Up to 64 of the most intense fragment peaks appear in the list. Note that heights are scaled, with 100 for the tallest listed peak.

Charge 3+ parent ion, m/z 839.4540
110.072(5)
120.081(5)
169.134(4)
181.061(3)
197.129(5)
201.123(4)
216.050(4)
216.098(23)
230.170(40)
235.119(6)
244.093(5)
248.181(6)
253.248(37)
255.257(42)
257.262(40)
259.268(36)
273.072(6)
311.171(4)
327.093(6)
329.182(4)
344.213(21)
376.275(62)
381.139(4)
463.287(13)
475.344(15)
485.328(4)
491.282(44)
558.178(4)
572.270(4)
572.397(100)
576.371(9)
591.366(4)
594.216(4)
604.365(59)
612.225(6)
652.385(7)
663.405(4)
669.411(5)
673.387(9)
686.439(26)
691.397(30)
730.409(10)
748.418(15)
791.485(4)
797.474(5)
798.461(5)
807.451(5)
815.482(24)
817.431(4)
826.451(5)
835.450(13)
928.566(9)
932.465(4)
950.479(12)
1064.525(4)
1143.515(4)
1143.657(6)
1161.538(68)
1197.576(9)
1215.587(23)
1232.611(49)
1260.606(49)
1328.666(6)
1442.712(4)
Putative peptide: (tmt)-NFLSGSDD(-h2o)NVISQIENPVK(tmt) (0.85) / another sequence or form (0.15)
PTMs: a TMT 6/10/11-plex tag on the N-terminus, dehydration on D8 and a TMT 6/10/11-plex tag on K19
Formula: C105[13C]8H180N26[15N]2O36
Intensity explained: 74%
Bond coverage: 16 of 18
Order taken from the database: D8-N9, S12-Q13
Fragment ions:
y3	572.397
b9	1161.538
y1	376.275
b3	604.365
a10	1232.611
b10	1260.606
b2	491.282
tag ion	230.170
b4	691.397
y4	686.439
y5	815.482
int. SQ	216.098
b1	344.213
b5	748.418
y2	475.344
b6	835.450
a2	463.287
b7	950.479
b5-H2O	730.409
y6	928.566
a3	576.371
b4-H2O	673.387
int. DD(-h2o)N	327.093
y8	1143.657
int. PV	197.129
immonium F	120.081
a6	807.451
int. EN	244.093
y5-H2O	797.474
y4-NH3	669.411
y5-NH3	798.461
int. PV-CO	169.134
int. ISQ	329.182
int. NPV	311.171
int. LS	201.123
b12-H2O	1442.712
b7-H2O	932.465
a4	663.405

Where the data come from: Taxonomy: Lathyrus oleraceus subsp. oleraceus. Sample conditions: material: seed protein isolate. Proteolysis: trypsin. The peptides were measured on Q Exactive.